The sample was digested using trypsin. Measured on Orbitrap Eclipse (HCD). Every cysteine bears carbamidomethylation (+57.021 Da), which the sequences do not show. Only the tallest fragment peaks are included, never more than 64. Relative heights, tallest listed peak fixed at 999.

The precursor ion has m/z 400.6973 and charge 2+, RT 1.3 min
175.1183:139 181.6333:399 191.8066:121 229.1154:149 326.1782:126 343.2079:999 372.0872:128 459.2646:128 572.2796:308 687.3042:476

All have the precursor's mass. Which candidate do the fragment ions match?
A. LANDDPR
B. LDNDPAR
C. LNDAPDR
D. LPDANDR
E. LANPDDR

B, i.e. LDNDPAR. Tally of matched b and y ions: 2 for A, 5 for B, 2 for C, 2 for D and 2 for E.

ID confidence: 98%
Fragment matches:
mz,ion
175.1183,y1+
343.2079,y3+
572.2796,y5+
687.3042,y6+
229.1154,b2+
326.1782,y3-NH3+